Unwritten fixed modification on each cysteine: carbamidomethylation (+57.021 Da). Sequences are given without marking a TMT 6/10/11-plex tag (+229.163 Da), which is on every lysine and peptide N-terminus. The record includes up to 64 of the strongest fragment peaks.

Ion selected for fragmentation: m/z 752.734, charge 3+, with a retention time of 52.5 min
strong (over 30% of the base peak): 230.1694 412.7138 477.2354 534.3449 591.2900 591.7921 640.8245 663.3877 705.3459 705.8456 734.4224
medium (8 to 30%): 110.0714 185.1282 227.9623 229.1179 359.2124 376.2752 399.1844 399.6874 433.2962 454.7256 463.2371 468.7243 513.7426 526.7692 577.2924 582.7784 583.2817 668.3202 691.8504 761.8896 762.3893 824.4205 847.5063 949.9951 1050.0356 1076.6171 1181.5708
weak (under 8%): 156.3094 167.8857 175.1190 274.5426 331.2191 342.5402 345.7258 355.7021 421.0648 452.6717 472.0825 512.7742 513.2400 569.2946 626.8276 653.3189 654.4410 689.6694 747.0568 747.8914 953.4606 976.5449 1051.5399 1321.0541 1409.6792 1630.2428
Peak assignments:
ion	m/z
y1	376.2752
y2	433.2962
y3	534.3449
y4	663.3877
y5	734.4224
y6	847.5063
y7	976.5449
b5	824.4205
b5^2	412.7138
b6	953.4606
b6^2	477.2354
b7^2	526.7692
b8	1181.5708
b8^2	591.2900
b9^2	640.8245
b10	1409.6792
b10^2	705.3459
b11^2	761.8896
b6-NH3^2	468.7243
b8-NH3^2	582.7784
prec-NH3^3	747.0568
int(LA)	185.1282
int(EV)	229.1179
imm(H)	110.0714
whole tag	230.1694
b8-NH3^2 iso1	583.2817
b10^2 iso1	705.8456
Putative IDs: {"REHGDEVEVELAETGK": "99%"}
Chemical formula: C90[13C]8H160N24[15N]2O34 | Calculated monoisotopic mass: 2255.1799 Da | Backbone bonds with an ion: 11 of 15 | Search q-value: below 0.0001 | Measured neutral mass: 2255.180 Da | Order not shown by the fragments: R1-D5

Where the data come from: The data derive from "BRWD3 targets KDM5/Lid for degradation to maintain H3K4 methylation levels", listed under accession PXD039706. In terms of species, the sample is from Drosophila melanogaster. Sample conditions: material: embryos; time: 18-24 h after egg laying; extract: anti-HA immunoprecipitation; mixed conditions: BRWD3-HA IP and Oregon-R control IP, 3 replicates each. The protease used was trypsin. Fragmentation: HCD; instrument: Orbitrap Fusion.